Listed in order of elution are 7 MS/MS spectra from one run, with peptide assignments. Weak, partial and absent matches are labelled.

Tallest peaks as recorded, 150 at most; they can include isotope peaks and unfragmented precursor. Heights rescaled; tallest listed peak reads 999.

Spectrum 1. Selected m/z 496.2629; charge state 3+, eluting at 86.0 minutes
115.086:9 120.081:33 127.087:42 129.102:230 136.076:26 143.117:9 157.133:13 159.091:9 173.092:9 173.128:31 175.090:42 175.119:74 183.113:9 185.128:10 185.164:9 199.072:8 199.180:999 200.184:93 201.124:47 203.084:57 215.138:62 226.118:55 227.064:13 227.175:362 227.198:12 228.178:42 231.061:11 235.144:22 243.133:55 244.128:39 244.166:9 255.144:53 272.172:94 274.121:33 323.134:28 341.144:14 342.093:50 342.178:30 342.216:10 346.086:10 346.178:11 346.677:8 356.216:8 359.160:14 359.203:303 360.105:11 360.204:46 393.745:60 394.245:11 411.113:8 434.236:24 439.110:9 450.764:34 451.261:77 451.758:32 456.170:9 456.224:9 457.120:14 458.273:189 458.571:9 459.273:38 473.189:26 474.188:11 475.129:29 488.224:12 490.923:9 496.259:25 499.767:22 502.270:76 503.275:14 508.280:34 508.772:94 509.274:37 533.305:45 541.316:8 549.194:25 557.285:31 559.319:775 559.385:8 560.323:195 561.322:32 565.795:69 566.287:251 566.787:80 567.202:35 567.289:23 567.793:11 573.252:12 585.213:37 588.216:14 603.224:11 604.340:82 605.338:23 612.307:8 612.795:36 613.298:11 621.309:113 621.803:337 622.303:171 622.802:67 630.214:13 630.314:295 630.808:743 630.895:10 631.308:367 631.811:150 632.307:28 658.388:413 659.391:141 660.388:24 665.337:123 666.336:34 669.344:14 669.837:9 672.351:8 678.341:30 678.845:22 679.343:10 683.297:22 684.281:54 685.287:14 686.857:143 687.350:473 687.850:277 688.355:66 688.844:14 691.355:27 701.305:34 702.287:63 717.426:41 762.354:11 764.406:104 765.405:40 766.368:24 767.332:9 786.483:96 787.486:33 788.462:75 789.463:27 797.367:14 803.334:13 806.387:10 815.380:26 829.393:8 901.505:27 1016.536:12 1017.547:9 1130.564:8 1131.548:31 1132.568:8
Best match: LLEDDN(deam)KVTVSPR
Reliability: 99%
Alternatives: none found
Bond coverage: 12 of 12
Residues the ladder does not order: none
Labelled peaks: internal-VT-CO = 173.128; y1+ = 175.119; internal-VT-H2O = 183.113; a2+ = 199.180; a2+ iso1 = 200.184; internal-VT = 201.124; internal-LE-CO = 215.138; b2+ = 227.175; b2+ iso1 = 228.178; internal-DD = 231.061; internal-LE = 243.133; internal-N(deam)K = 244.128; y2-NH3+ = 255.144; y2+ = 272.172; internal-EDD-H2O = 342.093; y3-NH3+ = 342.178; internal-DDN(deam) = 346.086; b3+ = 356.216; y3+ = 359.203; internal-EDD = 360.105; y3+ iso1 = 360.204; y7++ = 393.745; y7++ iso1 = 394.245; y8++ = 451.261; y8++ iso1 = 451.758; b8-NH3++ = 456.224; y4+ = 458.273; y12+++ = 458.571; y4+ iso1 = 459.273; internal-LEDD = 473.189; internal-LEDD iso1 = 474.188; internal-EDDN(deam) = 475.129; p+++ = 496.259; y9-H2O++ = 499.767; y9++ = 508.772; y9++ iso1 = 509.274; y10-H2O++ = 557.285; y5+ = 559.319; y5+ iso1 = 560.323; y5+ iso2 = 561.322; y10++ = 566.287; y10++ iso1 = 566.787; y10++ iso2 = 567.289; y10++ iso3 = 567.793; y11-H2O++ = 621.803; y11-H2O++ iso1 = 622.303; y11-H2O++ iso2 = 622.802; y11++ = 630.808; y11++ iso1 = 631.308; y11++ iso2 = 631.811; y6+ = 658.388; y6+ iso1 = 659.391; y12-H2O++ = 678.341; y12-H2O++ iso1 = 678.845; y12-H2O++ iso2 = 679.343; y12++ = 687.350; y12++ iso1 = 687.850; y12++ iso2 = 688.355; b6+ = 701.305; y7+ = 786.483; y7+ iso1 = 787.486; b7+ = 829.393; y8+ = 901.505; y9+ = 1016.536; y9+ iso1 = 1017.547

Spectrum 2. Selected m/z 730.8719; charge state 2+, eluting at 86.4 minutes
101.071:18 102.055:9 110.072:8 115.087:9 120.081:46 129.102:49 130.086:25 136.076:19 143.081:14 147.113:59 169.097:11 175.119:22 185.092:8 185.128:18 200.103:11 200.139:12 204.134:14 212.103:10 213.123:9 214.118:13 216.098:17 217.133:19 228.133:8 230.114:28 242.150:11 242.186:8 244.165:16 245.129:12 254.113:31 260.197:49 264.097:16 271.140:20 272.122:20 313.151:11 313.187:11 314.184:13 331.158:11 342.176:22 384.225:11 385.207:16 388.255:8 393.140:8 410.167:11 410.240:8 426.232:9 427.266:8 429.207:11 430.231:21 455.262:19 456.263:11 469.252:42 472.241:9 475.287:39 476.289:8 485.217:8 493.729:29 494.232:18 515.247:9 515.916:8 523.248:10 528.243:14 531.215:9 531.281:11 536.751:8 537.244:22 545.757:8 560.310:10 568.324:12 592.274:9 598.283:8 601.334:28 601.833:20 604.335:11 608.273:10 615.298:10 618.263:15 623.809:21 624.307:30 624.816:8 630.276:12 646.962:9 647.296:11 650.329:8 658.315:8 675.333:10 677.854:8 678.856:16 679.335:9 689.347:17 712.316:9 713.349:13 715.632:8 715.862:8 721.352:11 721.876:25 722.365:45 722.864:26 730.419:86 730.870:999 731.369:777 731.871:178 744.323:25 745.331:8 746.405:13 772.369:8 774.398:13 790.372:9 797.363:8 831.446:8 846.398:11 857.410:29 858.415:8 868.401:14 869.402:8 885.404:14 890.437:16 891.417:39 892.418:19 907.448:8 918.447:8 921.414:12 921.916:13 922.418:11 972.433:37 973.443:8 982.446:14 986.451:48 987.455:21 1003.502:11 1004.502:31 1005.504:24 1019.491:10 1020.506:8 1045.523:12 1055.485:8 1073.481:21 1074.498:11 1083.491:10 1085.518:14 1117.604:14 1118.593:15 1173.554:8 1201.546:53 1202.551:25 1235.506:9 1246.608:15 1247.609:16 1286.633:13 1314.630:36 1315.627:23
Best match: SD(cam)RDVNLESQLK
Reliability: 35%
Alternatives: (cam)-SDRDVNLESQLK, 25%
These differ only in where the modification sits.
Labelled peaks (best match): immonium Q = 101.071; immonium E = 102.055; y1-H2O+ = 129.102; y1-NH3+ = 130.086; y1+ = 147.113; y2-H2O+ = 242.186; y2+ = 260.197; y3+ = 388.255; b7++ = 429.207; y4+ = 475.287; y4+ iso1 = 476.289; b8-NH3++ = 485.217; b8++ = 493.729; b8++ iso1 = 494.232; b9-H2O++ = 528.243; b4+ = 531.215; b9++ = 537.244; b10-H2O++ = 592.274; y10++ = 601.334; y10++ iso1 = 601.833; y5+ = 604.335; b5+ = 630.276; p-H2O++ = 721.876; p-NH3++ = 722.365; p-NH3++ iso1 = 722.864; p++ = 730.870; p++ iso1 = 731.369; p++ iso2 = 731.871; b6+ = 744.323; b6+ iso1 = 745.331; y7+ = 831.446; b7+ = 857.410; b7+ iso1 = 858.415; b8+ = 986.451; b8+ iso1 = 987.455; b9-H2O+ = 1055.485; b9+ = 1073.481; a10+ = 1173.554; b10+ = 1201.546; b10+ iso1 = 1202.551; a11+ = 1286.633; b11+ = 1314.630; b11+ iso1 = 1315.627

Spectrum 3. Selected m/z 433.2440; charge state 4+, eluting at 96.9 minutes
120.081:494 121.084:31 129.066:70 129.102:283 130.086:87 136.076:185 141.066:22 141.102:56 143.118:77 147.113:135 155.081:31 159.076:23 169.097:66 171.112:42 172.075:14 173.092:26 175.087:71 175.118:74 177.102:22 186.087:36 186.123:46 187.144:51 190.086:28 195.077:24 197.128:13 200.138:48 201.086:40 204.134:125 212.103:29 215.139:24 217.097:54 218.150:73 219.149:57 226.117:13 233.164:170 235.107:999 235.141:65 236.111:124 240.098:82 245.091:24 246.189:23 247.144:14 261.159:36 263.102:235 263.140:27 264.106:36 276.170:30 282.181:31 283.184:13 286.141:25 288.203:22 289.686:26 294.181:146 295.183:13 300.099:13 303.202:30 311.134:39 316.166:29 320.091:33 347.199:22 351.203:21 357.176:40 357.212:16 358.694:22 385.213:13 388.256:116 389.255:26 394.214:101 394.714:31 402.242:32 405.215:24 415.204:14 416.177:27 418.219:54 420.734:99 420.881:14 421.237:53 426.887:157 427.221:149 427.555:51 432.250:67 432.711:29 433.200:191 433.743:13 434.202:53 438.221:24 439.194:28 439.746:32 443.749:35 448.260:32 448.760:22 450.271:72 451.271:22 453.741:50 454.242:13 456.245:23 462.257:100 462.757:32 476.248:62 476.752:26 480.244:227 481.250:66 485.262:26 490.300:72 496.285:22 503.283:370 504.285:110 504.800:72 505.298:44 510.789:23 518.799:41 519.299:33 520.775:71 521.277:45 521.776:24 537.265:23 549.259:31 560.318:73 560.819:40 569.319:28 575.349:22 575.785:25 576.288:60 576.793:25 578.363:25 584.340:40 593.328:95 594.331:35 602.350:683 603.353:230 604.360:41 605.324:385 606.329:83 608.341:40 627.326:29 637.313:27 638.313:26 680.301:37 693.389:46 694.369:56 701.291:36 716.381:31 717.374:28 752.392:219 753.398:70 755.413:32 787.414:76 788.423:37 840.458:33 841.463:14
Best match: (cam)-KGQAGQKPALTIGEFK
Reliability: 50%
Alternatives: K(cam)GQAGQKPALTIGEFK, 10%; KGQAGQK(cam)PALTIGEFK, 10%
These differ only in where the modification sits.
Labelled peaks (best match): immonium F = 120.081; immonium F iso1 = 121.084; y1-H2O+ = 129.102; y1-NH3+ = 130.086; y1+ = 147.113; b3-H2O++ = 177.102; b1+ = 186.123; b2-NH3+ = 226.117; y2-H2O+ = 276.170; internal-PAL = 282.181; internal-PAL iso1 = 283.184; y2+ = 294.181; y2+ iso1 = 295.183; y3-H2O+ = 405.215; b8-NH3++ = 418.219; y8++ = 439.746; b9-NH3++ = 453.741; b9-NH3++ iso1 = 454.242; b9++ = 462.257; b9++ iso1 = 462.757; y4+ = 480.244; y4+ iso1 = 481.250; b10++ = 518.799; b10++ iso1 = 519.299; b11-H2O++ = 560.318; b11-H2O++ iso1 = 560.819; b11++ = 569.319; y5+ = 593.328; y5+ iso1 = 594.331; b6+ = 627.326; y6+ = 694.369; b7+ = 755.413

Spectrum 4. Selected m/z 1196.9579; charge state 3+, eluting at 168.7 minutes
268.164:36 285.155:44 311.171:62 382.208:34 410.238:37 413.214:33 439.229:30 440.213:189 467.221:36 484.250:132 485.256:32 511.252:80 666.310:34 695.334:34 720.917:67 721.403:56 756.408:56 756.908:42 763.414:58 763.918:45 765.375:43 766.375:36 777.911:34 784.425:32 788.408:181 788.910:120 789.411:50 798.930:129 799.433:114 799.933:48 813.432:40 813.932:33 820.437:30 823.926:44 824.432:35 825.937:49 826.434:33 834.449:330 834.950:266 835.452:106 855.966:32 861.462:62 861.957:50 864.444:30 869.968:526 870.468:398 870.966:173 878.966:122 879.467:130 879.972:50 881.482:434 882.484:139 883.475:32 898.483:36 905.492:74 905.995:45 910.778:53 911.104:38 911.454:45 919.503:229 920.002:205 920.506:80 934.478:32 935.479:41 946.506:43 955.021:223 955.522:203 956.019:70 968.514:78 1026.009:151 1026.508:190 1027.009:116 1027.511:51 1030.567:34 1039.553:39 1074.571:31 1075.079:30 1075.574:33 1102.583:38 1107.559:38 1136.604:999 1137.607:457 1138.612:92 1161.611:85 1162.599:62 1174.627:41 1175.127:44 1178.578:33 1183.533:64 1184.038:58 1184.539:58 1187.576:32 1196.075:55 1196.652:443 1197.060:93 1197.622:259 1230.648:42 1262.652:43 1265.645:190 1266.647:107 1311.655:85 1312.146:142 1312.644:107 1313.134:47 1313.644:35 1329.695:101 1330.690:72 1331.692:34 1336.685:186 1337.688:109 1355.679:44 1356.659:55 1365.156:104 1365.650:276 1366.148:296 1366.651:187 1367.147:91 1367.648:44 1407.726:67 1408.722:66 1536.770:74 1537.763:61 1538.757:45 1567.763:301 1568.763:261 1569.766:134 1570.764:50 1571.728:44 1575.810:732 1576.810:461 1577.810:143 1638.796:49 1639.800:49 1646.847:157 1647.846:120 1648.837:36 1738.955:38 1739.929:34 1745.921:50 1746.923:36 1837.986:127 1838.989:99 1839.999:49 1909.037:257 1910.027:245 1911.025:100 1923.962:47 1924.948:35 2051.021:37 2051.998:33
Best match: (cam)-NLPGQAVMAPVMPAPVAAAVAPAAAEPASPPPAATATR
Reliability: 40%
Alternatives: none found
Labelled peaks: internal-LPG = 268.164; b2+ = 285.155; internal-APAA = 311.171; b3+ = 382.208; internal-PVAAA = 410.238; b4+ = 439.229; internal-PAAAE = 440.213; y8+ = 784.425; y17++ = 788.408; y17++ iso1 = 788.910; y17++ iso2 = 789.411; y18++ = 823.926; y18++ iso1 = 824.432; y9+ = 881.482; y9+ iso1 = 882.484; y10+ = 968.514; y11+ = 1039.553; y12+ = 1136.604; y12+ iso1 = 1137.607; y12+ iso2 = 1138.612; y13+ = 1265.645; y13+ iso1 = 1266.647; y14+ = 1336.685; y14+ iso1 = 1337.688; y15+ = 1407.726; y15+ iso1 = 1408.722; y17+ = 1575.810; y17+ iso1 = 1576.810; y17+ iso2 = 1577.810; y18+ = 1646.847; y18+ iso1 = 1647.846; y18+ iso2 = 1648.837; y19+ = 1745.921; y19+ iso1 = 1746.923

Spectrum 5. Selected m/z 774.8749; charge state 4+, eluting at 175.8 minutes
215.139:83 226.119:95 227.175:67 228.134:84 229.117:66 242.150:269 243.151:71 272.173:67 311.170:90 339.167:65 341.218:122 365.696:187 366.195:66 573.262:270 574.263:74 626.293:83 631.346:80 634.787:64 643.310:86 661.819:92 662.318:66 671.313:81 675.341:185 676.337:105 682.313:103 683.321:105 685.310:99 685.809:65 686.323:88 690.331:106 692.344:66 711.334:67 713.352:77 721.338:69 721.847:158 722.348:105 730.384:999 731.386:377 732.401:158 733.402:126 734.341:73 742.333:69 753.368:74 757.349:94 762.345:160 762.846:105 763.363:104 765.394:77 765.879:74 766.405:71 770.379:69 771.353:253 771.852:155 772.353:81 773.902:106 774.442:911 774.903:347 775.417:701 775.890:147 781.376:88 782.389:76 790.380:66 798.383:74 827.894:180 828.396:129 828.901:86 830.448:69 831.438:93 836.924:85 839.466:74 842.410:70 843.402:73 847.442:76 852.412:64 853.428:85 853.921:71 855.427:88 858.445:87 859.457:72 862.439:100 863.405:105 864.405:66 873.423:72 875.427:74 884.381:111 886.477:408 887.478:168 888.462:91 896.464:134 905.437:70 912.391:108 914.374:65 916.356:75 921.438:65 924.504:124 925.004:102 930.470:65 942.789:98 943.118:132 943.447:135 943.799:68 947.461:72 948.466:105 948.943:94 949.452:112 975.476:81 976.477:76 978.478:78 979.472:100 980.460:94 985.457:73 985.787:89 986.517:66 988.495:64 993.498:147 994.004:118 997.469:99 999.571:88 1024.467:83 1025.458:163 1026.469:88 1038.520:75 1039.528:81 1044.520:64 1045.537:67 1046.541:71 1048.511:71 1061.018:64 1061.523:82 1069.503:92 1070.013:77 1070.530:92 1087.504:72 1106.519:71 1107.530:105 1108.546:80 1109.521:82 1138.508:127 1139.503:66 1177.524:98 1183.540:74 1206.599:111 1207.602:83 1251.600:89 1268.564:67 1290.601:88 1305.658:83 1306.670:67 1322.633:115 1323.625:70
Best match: AAGAGGGTTAKDELGNAITATGWLS(fo)SHPEGDR
Reliability: 15%
Alternatives: AAGAGGGTTAKDELGNAITATGWLSS(fo)HPEGDR, 15%
These differ only in where the modification sits.
Labelled peaks (best match): y5+ = 573.262; y5+ iso1 = 574.263; b9-H2O+ = 626.293; y11++ = 634.787; y12++ = 685.310; y12++ iso1 = 685.809; b16++ = 686.323; b17++ = 721.847; b17++ iso1 = 722.348; y14-H2O++ = 762.345; y14-H2O++ iso1 = 762.846; p-H2O++++ = 770.379; y14++ = 771.353; y14++ iso1 = 771.852; y14++ iso2 = 772.353; y15++ = 827.894; y15++ iso1 = 828.396; y15++ iso2 = 828.901; b20-H2O++ = 855.427; y16++ = 863.405; y8+ = 912.391; y28+++ = 942.789; y28+++ iso1 = 943.118; y28+++ iso2 = 943.447; y18++ = 948.943; y18++ iso1 = 949.452; y30+++ = 985.457; y30+++ iso1 = 985.787; y9+ = 1025.458; y9+ iso1 = 1026.469; y20-H2O++ = 1061.018; y20-H2O++ iso1 = 1061.523; b13-H2O+ = 1069.503; b13+ = 1087.504; y11+ = 1268.564

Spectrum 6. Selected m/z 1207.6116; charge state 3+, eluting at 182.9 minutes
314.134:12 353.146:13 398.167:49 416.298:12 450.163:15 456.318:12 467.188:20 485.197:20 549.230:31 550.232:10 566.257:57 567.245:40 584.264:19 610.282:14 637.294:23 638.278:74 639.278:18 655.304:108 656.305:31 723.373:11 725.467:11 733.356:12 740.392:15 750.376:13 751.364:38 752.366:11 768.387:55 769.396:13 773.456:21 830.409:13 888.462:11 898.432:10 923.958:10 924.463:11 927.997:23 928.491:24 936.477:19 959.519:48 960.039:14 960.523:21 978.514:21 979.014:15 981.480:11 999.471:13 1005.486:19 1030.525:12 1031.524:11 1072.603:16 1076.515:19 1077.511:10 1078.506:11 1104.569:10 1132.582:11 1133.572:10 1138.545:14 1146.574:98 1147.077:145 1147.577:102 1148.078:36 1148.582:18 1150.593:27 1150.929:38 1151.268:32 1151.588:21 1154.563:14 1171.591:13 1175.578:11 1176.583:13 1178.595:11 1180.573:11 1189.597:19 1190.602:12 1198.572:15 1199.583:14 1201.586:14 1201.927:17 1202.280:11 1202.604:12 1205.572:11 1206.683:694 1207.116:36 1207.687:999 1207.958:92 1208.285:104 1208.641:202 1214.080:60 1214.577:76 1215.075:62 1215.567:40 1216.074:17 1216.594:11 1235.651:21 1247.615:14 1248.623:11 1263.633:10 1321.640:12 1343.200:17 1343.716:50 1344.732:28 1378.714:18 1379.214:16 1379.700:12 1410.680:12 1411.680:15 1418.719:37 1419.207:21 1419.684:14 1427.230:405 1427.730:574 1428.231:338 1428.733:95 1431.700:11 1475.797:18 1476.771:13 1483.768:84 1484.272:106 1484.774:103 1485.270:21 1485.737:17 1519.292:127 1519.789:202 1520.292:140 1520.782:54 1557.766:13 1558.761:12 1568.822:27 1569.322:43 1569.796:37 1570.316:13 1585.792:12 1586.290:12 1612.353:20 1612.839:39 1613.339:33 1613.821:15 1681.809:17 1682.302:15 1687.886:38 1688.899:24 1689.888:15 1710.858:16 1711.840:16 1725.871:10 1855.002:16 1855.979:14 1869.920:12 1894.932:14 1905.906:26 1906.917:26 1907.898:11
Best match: (cam)-GGPESVALPASEQSQAVTPVKVEEVDADLEDLKR
Reliability: 15%
Alternatives: GGPE(cam)SVALPASEQSQAVTPVKVEEVDADLEDLKR, 15%
These differ only in where the modification sits.
Labelled peaks (best match): internal-PES = 314.134; b4+ = 398.167; y3+ = 416.298; b5-H2O+ = 467.188; b5+ = 485.197; b6-H2O+ = 566.257; b6+ = 584.264; b7-H2O+ = 637.294; b7+ = 655.304; b7+ iso1 = 656.305; a8+ = 740.392; b8-H2O+ = 750.376; b8+ = 768.387; b8+ iso1 = 769.396; y6+ = 773.456; y16++ = 927.997; y16++ iso1 = 928.491; b10+ = 936.477; y8+ = 959.519; y8+ iso1 = 960.523; y17++ = 978.514; y17++ iso1 = 979.014; b11-H2O+ = 1005.486; y32+++ = 1150.593; y32+++ iso1 = 1150.929; y32+++ iso2 = 1151.268; y24++ = 1343.200; y25++ = 1378.714; y25++ iso1 = 1379.214; y26-NH3++ = 1418.719; y26++ = 1427.230; y26++ iso1 = 1427.730; y26++ iso2 = 1428.231; y26++ iso3 = 1428.733; y12+ = 1431.700; y27++ = 1483.768; y27++ iso1 = 1484.272; y27++ iso2 = 1484.774; y27++ iso3 = 1485.270; y28++ = 1519.292; y28++ iso1 = 1519.789; y28++ iso2 = 1520.292; y28++ iso3 = 1520.782; y29++ = 1568.822; y29++ iso1 = 1569.322; y30++ = 1612.353; y16+ = 1855.002

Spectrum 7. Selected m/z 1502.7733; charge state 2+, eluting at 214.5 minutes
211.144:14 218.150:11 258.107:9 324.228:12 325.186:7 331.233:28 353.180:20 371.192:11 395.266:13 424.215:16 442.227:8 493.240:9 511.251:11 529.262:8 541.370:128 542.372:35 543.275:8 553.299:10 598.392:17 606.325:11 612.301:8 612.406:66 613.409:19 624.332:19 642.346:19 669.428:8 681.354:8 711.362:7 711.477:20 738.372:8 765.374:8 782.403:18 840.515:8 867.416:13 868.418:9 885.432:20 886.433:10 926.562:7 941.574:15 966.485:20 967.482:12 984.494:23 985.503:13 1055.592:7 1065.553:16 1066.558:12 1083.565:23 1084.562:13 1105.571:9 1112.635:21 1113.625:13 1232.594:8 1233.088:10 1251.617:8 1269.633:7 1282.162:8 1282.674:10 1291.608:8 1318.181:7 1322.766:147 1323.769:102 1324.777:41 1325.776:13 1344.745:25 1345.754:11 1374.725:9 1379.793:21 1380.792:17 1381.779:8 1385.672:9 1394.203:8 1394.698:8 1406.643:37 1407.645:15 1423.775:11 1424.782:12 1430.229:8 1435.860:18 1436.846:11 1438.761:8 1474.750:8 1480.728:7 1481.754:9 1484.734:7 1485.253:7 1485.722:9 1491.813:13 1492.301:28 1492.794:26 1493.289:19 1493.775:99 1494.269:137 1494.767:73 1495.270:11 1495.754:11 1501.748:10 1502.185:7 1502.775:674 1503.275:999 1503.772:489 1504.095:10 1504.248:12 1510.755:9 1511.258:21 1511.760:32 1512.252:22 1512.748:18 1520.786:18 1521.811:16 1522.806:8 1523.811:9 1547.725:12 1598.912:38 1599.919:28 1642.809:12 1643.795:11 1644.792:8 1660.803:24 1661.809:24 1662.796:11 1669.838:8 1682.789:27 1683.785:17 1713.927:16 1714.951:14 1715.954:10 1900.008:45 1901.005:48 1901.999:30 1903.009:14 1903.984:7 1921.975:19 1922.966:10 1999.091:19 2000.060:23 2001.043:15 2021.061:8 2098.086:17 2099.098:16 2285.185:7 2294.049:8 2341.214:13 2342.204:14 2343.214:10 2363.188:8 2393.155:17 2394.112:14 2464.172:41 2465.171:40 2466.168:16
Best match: EQLASLGGEVVGEDYLPLGNTEVAPIIAK with a sodium ion in place of a proton (+21.982 Da) (unlocalised)
Reliability: 90%
Alternatives: none found
Labelled peaks: internal-LP = 211.144; y2+ = 218.150; b2+ = 258.107; internal-LPL = 324.228; y3+ = 331.233; b3-H2O+ = 353.180; b3+ = 371.192; internal-APII = 395.266; b4-H2O+ = 424.215; b4+ = 442.227; b5-H2O+ = 511.251; b5+ = 529.262; y5+ = 541.370; y5+ iso1 = 542.372; internal-PLGNTE = 612.301; y6+ = 612.406; y6+ iso1 = 613.409; b6-H2O+ = 624.332; b6+ = 642.346; b7-H2O+ = 681.354; y7+ = 711.477; b8-H2O+ = 738.372; y8+ = 840.515; b9-H2O+ = 867.416; b9-H2O+ iso1 = 868.418; b9+ = 885.432; b9+ iso1 = 886.433; y9+ = 941.574; b10-H2O+ = 966.485; b10-H2O+ iso1 = 967.482; b10+ = 984.494; b10+ iso1 = 985.503; y10+ = 1055.592; b11-H2O+ = 1065.553; b11-H2O+ iso1 = 1066.558; b11+ = 1083.565; b11+ iso1 = 1084.562; y11+ = 1112.635; y25++ = 1282.162; y25++ iso1 = 1282.674; b13+ = 1291.608; y13+ = 1322.766; y13+ iso1 = 1323.769; y13+ iso2 = 1324.777; y13+ iso3 = 1325.776; b14+ = 1406.643; b14+ iso1 = 1407.645; y14+ = 1435.860; p-H2O++ = 1493.775; p-H2O++ iso1 = 1494.269; p-H2O++ iso2 = 1494.767; p-H2O++ iso3 = 1495.270; p++ = 1502.775; p++ iso1 = 1503.275; p++ iso2 = 1503.772; y15+ = 1598.912; y15+ iso1 = 1599.919; b16+ = 1682.789; b16+ iso1 = 1683.785; y16+ = 1713.927; y18-H2O+ = 1903.984; y18+ = 1921.975; y18+ iso1 = 1922.966; y19+ = 2021.061; b22+ = 2294.049; y23+ = 2363.188; b23+ = 2393.155; b24+ = 2464.172; b24+ iso1 = 2465.171; b24+ iso2 = 2466.168

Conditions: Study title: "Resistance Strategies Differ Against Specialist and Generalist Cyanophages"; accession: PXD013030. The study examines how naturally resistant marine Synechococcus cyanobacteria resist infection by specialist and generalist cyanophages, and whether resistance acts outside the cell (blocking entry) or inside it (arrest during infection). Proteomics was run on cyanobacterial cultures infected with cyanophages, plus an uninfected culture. The peptides come from proteins digested with trypsin. Setup: Q Exactive, HCD.